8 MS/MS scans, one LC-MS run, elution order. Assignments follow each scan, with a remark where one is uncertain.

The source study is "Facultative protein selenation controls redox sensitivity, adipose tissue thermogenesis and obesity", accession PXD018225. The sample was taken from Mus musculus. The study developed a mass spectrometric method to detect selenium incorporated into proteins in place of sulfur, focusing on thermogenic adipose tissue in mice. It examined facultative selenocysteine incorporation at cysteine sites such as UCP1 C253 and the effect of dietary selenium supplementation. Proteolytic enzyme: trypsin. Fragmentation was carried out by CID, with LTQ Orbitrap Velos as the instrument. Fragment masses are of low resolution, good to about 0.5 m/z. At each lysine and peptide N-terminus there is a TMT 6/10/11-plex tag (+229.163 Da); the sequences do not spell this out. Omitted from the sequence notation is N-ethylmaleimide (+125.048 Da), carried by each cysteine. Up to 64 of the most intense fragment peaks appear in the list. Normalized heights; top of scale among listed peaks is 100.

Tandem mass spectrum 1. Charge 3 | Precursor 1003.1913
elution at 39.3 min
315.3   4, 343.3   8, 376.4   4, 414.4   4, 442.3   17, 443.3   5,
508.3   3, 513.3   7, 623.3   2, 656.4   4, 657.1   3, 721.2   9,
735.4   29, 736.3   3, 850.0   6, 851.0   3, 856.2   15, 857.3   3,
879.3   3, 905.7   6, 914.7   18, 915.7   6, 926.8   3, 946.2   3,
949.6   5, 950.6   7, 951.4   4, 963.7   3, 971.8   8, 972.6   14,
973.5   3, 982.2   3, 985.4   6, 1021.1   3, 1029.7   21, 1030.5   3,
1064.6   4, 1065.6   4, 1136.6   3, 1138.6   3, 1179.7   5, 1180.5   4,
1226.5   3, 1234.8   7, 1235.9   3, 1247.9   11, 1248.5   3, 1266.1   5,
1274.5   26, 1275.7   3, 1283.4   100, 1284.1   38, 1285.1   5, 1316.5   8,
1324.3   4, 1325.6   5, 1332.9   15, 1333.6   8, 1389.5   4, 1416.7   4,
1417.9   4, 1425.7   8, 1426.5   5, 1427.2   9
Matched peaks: y_1+ +K (376.4), y_2+ +H (513.3), y_9++ (656.4), y_10++ +E (721.2), y_14++ (971.8), y_15++ +D (1029.7), y_17++ +VD (1136.6), y_19++ +PV (1234.8), y_20++ +P (1283.4), y_20+++ (856.2), y_21++ +V (1332.9), b_1+ +L (343.3), b_2+ +V (442.3), b_5+ +PPV (735.4), b_7+ +VD (949.6), b_8+ +D (1064.6), b_9+ +D (1179.7), b_20++ (1247.9), b_21++ +H (1316.5), y_8-NH3+ (1138.6), a_1+ (315.3), a_2+ (414.4), y_13++ or y_6+ (914.7), y_20-H2O++ or y_20-NH3++ (1274.5), b_2+ isotope (443.3), b_5+ isotope (736.3)
Rank 1: LVPPVVDDDEEEERQIGNTEHK via the M+1 peak
Match confidence: 0.99
Monoisotopic mass: 3005.5348 Da
Matched intensity: 63%
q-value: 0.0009
Residues whose order the peaks leave open: P4-V5, V6-D7, R14-E20

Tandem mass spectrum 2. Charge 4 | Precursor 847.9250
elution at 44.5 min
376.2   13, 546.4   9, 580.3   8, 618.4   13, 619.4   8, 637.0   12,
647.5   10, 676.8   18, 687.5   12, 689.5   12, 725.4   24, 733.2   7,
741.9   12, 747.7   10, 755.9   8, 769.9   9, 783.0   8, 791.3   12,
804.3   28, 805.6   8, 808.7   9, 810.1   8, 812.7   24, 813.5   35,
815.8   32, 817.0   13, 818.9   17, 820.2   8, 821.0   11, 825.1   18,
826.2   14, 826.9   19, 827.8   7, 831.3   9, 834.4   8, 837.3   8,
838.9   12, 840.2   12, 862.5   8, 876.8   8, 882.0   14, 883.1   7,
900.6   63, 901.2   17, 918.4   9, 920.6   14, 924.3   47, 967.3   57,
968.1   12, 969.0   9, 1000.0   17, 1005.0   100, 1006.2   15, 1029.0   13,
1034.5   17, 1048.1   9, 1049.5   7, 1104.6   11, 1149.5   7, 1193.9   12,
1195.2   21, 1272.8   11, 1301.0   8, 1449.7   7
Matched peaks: y_3+ +ELK (618.4), y_4+ +A (689.5), y_11++ (755.9), y_13++ +CP (918.4), y_16++ +SAT (1048.1), y_19+++ +EQA (808.7), y_22+++ +GMS (900.6), b_22++ (1301.0), b_15-H2O++ (882.0), y_1+ or a_2+ (376.2)
Rank 1: SSQASGMSEQASATCPPRDPEQVAELK via the M+1 peak
Match confidence: 0.98
Monoisotopic mass: 3386.6488 Da
Matched intensity: 15%
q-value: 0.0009
Residues whose order the peaks leave open: S1-S5, G6-S8, E9-A11, S12-T14, C15-P16, P17-Q22, E25-K27

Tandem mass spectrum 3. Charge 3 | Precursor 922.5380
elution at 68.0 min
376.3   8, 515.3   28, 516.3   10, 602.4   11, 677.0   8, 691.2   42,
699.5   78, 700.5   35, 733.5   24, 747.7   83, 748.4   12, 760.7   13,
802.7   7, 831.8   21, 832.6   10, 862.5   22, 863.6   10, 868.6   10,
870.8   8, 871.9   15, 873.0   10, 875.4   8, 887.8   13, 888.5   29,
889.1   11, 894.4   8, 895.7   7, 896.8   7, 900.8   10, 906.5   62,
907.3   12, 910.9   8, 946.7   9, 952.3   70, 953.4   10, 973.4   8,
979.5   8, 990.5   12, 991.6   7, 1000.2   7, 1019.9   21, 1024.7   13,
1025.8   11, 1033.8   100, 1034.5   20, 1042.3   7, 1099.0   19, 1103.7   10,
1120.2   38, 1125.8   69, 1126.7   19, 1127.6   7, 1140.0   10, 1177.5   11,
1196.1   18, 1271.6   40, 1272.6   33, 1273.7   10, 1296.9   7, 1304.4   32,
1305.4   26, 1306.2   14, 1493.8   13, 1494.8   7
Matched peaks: y_1+ +K (376.3), y_3+ +PE (602.4), y_4+ +P (699.5), y_5+ +Y (862.5), y_6+ +Q (990.5), y_7+ +L (1103.7), y_9+ +PA (1271.6), y_11++ +KI (871.9), y_15++ (1125.8), b_3+ +GLD (515.3), b_6+ +HLE (894.4), b_8++ +EK (691.2), b_9+ +I (1493.8), b_9++ (747.7), b_11++ +PA (831.8), b_12++ +L (888.5), b_13++ +Q (952.3), b_14++ +Y (1033.8), y_6-NH3+ (973.4), b_14-H2O++ (1024.7), b_3+ isotope (516.3), y_4+ isotope (700.5), y_5+ isotope (863.6), y_9+ isotope (1272.6), b_9+ isotope (1494.8)
Rank 1: GLDHLEEKIPALQYPPEK via the M+1 peak
Match confidence: 0.99
Monoisotopic mass: 2763.5780 Da
Matched intensity: 58%
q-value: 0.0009
Residues whose order the peaks leave open: G1-D3, H4-E6, P10-A11, P16-E17

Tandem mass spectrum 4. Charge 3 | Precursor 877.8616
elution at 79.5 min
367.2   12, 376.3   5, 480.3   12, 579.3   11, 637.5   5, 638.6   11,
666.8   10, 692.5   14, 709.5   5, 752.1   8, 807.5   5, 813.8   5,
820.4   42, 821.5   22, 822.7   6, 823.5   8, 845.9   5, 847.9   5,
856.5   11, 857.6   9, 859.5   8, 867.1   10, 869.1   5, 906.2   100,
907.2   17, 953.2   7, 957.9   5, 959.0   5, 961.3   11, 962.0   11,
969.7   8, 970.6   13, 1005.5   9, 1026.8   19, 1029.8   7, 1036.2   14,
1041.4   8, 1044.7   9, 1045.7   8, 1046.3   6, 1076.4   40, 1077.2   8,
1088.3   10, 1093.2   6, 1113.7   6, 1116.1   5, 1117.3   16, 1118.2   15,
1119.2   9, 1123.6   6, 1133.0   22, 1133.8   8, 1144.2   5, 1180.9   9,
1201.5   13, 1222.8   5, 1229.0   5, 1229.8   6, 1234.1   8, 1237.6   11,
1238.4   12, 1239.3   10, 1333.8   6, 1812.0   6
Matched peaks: y_6+ (1005.5), y_9+ +TQV (1333.8), y_14++ (906.2), y_16++ +LQ (1026.8), y_17++ +V (1076.4), y_18++ +I (1133.0), b_1+ +H (367.2), b_2+ +I (480.3), b_3+ +V (579.3), b_4+ +L (692.5), b_5+ +Q (820.4), y_5-H2O+ (856.5), y_18-H2O++ (1123.6), b_5+ isotope (821.5)
Rank 1: HIVLQPPAIVTQVMEVNKR via the M+1 peak
Match confidence: 0.98
Monoisotopic mass: 2629.5507 Da
Matched intensity: 44%
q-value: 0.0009
Residues whose order the peaks leave open: P6-V10, T11-V13, M14-R19

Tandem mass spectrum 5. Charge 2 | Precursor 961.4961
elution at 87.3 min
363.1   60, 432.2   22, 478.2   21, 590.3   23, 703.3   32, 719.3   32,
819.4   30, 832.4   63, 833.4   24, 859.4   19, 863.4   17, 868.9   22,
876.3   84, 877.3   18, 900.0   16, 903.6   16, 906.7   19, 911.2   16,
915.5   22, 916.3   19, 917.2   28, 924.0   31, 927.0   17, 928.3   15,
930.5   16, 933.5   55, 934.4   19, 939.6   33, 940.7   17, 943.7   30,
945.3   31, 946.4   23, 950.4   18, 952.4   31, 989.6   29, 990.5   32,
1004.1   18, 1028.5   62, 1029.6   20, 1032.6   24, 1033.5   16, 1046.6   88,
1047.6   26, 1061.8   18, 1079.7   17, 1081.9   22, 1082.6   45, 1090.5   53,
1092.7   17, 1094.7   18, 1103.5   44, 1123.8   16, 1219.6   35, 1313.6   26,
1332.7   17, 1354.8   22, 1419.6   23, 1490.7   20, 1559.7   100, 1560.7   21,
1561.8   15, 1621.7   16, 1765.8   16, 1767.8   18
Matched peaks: y_3+ +GMR (363.1), y_4+ +N[Deamidated] (478.2), y_7+ +PLM (819.4), y_8+ +G (876.3), y_9+ +I (989.6), y_10+ +T (1090.5), y_11+ +E (1219.6), y_12+ +L (1332.7), y_13+ +S (1419.6), y_14+ +A (1490.7), y_15+ +M (1621.7), b_2+ +AM (432.2), b_4+ +AS (590.3), b_5+ +L (703.3), b_6+ +E (832.4), b_7+ +T (933.5), b_8+ +I (1046.6), b_9+ +G (1103.5), b_11+ +PL (1313.6), b_13+ +MN[Deamidated] (1559.7), y_8-NH3+ (859.4), b_7-H2O+ (915.5), b_8-H2O+ (1028.5), precursor-H2O++ (952.4), b_6+ isotope (833.4), y_8+ isotope (877.3), b_7+ isotope (934.4), b_8-H2O+ isotope (1029.6), b_8+ isotope (1047.6), b_13+ isotope (1560.7)
Rank 1: AMASLETIGPLMN[Deamidated]GMR
Match confidence: 0.99
Monoisotopic mass: 1920.9674 Da
Matched intensity: 60%
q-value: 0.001
Residues whose order the peaks leave open: P10-L11, G14-R16

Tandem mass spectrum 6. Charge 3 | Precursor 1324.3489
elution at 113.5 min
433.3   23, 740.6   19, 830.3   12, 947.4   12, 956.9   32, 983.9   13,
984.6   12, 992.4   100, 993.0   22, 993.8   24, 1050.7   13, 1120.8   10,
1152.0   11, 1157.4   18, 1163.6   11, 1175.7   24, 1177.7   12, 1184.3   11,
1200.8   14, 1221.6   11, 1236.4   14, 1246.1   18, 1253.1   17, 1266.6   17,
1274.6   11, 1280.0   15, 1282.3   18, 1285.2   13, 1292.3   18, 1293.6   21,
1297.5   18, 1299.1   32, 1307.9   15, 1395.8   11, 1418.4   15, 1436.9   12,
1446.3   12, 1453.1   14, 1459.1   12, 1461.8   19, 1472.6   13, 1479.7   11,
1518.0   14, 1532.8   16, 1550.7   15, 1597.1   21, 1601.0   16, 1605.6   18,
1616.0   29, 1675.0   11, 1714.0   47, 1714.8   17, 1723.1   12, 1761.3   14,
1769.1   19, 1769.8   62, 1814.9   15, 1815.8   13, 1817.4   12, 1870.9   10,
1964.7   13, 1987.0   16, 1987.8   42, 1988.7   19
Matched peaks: y_2+ +GK (433.3), y_14+ (1814.9), y_15++ +P (956.9), y_16++ +A (992.4), y_18++ +CD (1163.6), y_29++ (1769.8), b_5+ (740.6), b_15+ (1987.0), b_29++ (1769.1), b_24-H2O++ (1436.9), y_14+ isotope (1815.8)
Rank 1: NSLPVPVLETYNSCDAPPPLNNLSPYRDDGK via the M+2 peak
Match confidence: 0.55
Could also be: NSLPVPVLETYNSCDAPPPLNN[Deamidated]LSPYRDDGK via the M+1 peak, probability 0.15; NSLPVPVLETYNSCDAPPPLN[Deamidated]NLSPYRDDGK via the M+1 peak, probability 0.05; something unlisted, probability 0.25

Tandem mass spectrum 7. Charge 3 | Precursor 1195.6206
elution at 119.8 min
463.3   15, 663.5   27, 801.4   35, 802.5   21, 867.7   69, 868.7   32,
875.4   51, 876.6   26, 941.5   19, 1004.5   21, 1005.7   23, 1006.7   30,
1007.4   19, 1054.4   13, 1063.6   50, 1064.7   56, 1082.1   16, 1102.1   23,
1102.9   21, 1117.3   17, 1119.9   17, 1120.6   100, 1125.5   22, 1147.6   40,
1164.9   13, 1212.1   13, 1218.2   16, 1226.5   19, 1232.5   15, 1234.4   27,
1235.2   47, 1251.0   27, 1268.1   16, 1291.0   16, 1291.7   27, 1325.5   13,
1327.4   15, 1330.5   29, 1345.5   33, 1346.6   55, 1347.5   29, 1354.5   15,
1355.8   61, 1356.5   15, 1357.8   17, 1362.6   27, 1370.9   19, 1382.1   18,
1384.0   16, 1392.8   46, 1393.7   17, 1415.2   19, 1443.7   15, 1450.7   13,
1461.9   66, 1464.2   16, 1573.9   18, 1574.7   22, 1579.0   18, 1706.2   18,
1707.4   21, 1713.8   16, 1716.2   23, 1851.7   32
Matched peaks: y_2+ +SK (463.3), y_4+ +TV (663.5), y_6+ +PD (875.4), y_7+ +E (1004.5), y_8+ +I (1117.3), y_9+ +C (1345.5), y_11+ +N[Deamidated]I (1573.9), y_13+ +FM (1851.7), y_19++ (1392.8), b_5+ (801.4), b_11++ (867.7), b_13++ +FM (1006.7), b_14++ +N[Deamidated] (1063.6), b_15++ +I (1120.6), b_16++ +C (1234.4), b_17++ +I (1291.0), b_18++ +E (1355.8), b_20++ +PD (1461.9), y_16-H2O++ (1218.2), b_18-H2O++ (1346.6), b_5+ isotope (802.5)
Rank 1: NTQLDLMSKEDFMN[Deamidated]ICIEPDTVSK
Match confidence: 0.35
Could also be: N[Deamidated]TQLDLMSKEDFMNICIEPDTVSK, probability 0.15; NTQ[Deamidated]LDLMSKEDFMNICIEPDTVSK, probability 0.15; something unlisted, probability 0.35

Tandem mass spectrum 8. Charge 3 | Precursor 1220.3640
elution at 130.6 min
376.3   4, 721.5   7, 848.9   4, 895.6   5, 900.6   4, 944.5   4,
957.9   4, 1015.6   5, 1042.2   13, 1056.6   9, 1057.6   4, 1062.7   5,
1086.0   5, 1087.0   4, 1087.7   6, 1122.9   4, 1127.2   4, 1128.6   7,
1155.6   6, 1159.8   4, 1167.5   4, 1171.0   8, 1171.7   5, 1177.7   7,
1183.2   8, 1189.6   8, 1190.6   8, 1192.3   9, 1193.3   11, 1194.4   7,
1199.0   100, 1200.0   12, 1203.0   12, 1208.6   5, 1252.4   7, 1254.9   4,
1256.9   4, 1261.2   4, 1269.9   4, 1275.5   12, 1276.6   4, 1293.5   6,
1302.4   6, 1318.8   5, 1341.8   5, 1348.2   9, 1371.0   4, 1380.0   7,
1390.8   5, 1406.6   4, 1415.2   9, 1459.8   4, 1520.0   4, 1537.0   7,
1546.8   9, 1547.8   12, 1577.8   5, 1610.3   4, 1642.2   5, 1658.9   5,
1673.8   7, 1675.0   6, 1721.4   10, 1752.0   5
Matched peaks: y_1+ +K (376.3), y_10+ (1673.8), y_14++ (1042.2), y_17++ +SM[Oxidation]S (1203.0), y_21++ (1380.0), y_22++ +A (1415.2), b_7+ (900.6), b_9+ +GV (1056.6), b_10+ +V (1155.6), b_11+ +V (1254.9), b_12+ +S (1341.8), a_14+ (1547.8), b_9+ isotope (1057.6), y_10+ isotope (1675.0)
Rank 1: ISALQSAGVVVSM[Oxidation]SPAQLGTTIYKEFEK via the M+1 peak
Match confidence: 0.50
Could also be: ISALQSAGVVVSM[Oxidation]SPAQ[Deamidated]LGTTIYKEFEK, probability 0.35; something unlisted, probability 0.15